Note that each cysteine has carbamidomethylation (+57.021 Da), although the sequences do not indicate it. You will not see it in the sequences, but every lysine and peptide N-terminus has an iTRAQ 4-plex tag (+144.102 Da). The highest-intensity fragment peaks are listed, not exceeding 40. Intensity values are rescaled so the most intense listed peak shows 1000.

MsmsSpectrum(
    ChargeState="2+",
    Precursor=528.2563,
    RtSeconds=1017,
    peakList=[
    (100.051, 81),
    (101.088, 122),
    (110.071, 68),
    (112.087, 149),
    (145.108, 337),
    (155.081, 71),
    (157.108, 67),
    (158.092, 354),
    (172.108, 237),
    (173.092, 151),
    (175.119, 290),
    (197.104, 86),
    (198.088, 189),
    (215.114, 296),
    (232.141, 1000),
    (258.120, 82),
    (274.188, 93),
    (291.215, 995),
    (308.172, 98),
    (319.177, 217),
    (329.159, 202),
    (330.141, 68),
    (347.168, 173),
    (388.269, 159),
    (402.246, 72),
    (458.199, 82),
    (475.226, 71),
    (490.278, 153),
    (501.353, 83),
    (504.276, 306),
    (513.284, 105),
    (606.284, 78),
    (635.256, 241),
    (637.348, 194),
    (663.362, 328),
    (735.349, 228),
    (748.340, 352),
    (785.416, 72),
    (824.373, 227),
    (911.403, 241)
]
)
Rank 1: YLCQN[Deamidated]GR
Conf.: firm
PTMs: deamidation on N5
Elemental formula: C41[13C]3H70N13[15N]O14S
Calculated monoisotopic mass: 1054.4988 Da
Explained intensity: 48%
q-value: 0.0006
Protein's organism: Homo sapiens
Stretches of unproven order: none
Interpreted peaks:
175.119	y1
232.141	y2
347.168	y3
475.226	y4
635.256	y5
748.340	y6
308.172	b1
824.373	b5
157.108	y1-H2O
158.092	y1-NH3
215.114	y2-NH3
329.159	y3-H2O
330.141	y3-NH3
458.199	y4-NH3
112.087	imm R-NH3
145.108	tag ion

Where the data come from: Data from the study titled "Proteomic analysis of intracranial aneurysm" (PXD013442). Organism: Homo sapiens. Conditions of this sample: material: brain vessel tissue; groups in itraq mix: control and three intracranial aneurysm subgroups (pooled). The proteins were cleaved with trypsin. The instrument in this experiment was LTQ Orbitrap; ions were fragmented by HCD.